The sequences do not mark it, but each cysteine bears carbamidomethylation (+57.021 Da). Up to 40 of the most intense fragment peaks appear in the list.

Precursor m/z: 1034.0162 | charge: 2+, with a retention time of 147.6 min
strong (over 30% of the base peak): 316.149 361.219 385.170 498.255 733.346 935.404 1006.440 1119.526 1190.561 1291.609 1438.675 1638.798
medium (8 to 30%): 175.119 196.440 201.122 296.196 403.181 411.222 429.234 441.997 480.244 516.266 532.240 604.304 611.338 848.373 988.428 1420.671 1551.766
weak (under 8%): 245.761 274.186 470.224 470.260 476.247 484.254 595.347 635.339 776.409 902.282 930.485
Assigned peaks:
- 175.119: y1
- 274.186: y2
- 361.219: y3
- 476.247: y4
- 604.304: y5
- 733.346: y6
- 848.373: y7
- 935.404: y8
- 1006.440: y9
- 1119.526: y10
- 1190.561: y11
- 1291.609: y12
- 1438.675: y13
- 1551.766: y14
- 1638.798: y15
- 316.149: b3
- 429.234: b4
- 516.266: b5
- 988.428: y9-H2O
- 1420.671: y13-H2O
- 411.222: b4-H2O
- 498.255: b5-H2O
- 611.338: b6-H2O
- 930.485: b9-H2O
- 201.122: internal IS
Candidates, best first:
1. SDIISLFTALASDEQDSVR (confidence 98%)
Calculated mass: 2066.0168 Da
Precursor error: +0.5 ppm
Bonds covered: 16 of 18
Taxon: Sparus aurata
Order not fixed by the main ion series: S1-I3

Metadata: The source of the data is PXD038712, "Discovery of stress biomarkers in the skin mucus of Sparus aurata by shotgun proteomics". The sample comes from Sparus aurata. Proteolytic enzyme: trypsin. Data were collected on Q Exactive.